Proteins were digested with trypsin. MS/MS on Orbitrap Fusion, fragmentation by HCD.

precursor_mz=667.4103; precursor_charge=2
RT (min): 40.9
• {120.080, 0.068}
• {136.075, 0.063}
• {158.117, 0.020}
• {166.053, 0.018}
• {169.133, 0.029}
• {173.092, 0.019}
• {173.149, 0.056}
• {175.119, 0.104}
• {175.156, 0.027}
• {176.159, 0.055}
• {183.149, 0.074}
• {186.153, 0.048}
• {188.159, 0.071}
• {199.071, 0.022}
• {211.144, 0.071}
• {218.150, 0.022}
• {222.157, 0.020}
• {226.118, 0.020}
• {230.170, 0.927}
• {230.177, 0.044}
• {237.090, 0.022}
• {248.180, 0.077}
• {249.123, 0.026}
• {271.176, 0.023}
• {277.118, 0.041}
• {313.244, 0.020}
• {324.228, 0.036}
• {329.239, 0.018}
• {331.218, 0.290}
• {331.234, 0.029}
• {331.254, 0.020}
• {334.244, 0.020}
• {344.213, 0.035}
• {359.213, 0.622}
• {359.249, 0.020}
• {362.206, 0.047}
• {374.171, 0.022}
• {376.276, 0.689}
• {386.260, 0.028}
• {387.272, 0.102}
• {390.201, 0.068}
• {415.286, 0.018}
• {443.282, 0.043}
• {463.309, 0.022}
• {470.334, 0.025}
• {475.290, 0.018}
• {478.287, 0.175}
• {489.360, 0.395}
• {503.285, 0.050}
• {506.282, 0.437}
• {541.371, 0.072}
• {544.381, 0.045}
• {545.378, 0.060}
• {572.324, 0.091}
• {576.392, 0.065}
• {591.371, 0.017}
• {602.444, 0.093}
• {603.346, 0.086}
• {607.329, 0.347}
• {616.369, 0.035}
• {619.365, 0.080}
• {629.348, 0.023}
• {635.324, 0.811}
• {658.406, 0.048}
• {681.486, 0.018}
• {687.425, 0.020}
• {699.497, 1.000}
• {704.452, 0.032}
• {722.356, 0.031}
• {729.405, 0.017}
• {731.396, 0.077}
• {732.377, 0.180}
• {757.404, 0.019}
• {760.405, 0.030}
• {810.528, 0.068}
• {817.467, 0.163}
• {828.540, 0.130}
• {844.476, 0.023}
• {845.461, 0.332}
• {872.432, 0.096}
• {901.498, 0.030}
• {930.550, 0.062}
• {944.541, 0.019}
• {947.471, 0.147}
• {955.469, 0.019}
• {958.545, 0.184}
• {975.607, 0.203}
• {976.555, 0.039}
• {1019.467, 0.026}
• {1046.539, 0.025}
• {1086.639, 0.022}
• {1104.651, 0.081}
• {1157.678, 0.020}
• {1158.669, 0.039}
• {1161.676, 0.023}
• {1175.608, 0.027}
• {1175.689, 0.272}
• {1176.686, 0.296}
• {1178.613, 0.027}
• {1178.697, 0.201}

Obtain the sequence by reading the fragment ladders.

Neutral mass 1332.806 Da (precursor m/z 667.4103, 2+).

The y ladder begins at 19.018 (water plus a proton) and is read from the C-terminus:
y1 376.276: +357.258 = K(+229.16)
y2 489.360: +113.084 = L/I
y3 602.444: +113.084 = L/I
y4 699.497: +97.053 = P
y5 828.540: +129.043 = E
y6 975.607: +147.067 = F
From the end of the y ladder to the whole peptide (MH+): 358.21 = E with the terminal +229.16

The b ions, taken from the N-terminus, build up from a proton (1.007):
b1 359.213: +358.206 = E with the terminal +229.16
b2 506.282: +147.069 = F
b3 635.324: +129.042 = E
b4 732.377: +97.053 = P
b5 845.461: +113.084 = L/I
b6 958.545: +113.084 = L/I
End of the b ladder to MH+ - H2O: 357.26 = K(+229.16)

The match is the peptide (+229.16)-EFEPLLK(+229.16). Its calculated mass is 1332.806 Da. Caveat: nothing in these steps tells L from I.

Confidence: 99%
What each peak is:
120.080: immonium F
183.149: PL-CO internal
211.144: PL internal
230.170: cleaved tag
249.123: FE-CO internal
277.118: FE internal
324.228: PLL internal
331.218: a1+
359.213: b1+
359.249: y1-NH3+
374.171: FEP internal
376.276: y1+
478.287: a2+
489.360: y2+
506.282: b2+
602.444: y3+
607.329: a3+
635.324: b3+
658.406: precursor-H2O++
681.486: y4-H2O+
699.497: y4+
732.377: b4+
810.528: y5-H2O+
817.467: a5+
828.540: y5+
845.461: b5+
930.550: a6+
958.545: b6+
975.607: y6+